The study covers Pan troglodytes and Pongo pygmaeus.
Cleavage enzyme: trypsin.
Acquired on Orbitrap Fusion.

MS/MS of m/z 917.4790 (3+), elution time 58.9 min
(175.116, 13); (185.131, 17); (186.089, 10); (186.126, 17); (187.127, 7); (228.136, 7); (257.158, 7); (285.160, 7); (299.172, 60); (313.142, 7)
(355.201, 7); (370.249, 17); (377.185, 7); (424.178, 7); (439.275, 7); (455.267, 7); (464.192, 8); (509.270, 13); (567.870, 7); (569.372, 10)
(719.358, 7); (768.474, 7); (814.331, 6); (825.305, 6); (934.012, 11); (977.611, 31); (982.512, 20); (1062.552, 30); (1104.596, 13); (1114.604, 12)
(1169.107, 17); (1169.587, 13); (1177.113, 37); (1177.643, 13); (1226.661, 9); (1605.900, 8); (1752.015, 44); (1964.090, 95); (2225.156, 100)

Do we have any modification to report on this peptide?
Yes. On the peptide: carbamidomethylation on C7.

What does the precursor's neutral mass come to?
That works out to 2749.415 Da: (m/z − 1.00728) × 3.

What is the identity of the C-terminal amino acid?
The residue is arginine (R).

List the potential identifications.
IANVQTC(cam)PDESTSTLRPPTILPALR (prob. 99%)

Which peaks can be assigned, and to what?
175.116  y1
185.131  b2
186.089  internal AN
228.136  internal VQ
299.172  b3
439.275  y4-NH3
509.270  b5-NH3
569.372  y5
768.474  y14++
934.012  y17++
977.611  y9
1062.552  y19++
1177.113  y21++
1226.661  y22++
1752.015  y16
1964.090  y18
2225.156  y20

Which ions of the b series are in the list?
b2 and b3.

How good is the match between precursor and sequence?
Calculation gives m/z 917.4884, hence an error of -10.2 ppm.

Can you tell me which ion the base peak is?
m/z 2225.156 represents y20, namely the last 20 residues (TCPDESTSTLRPPTILPALR), charge 1+.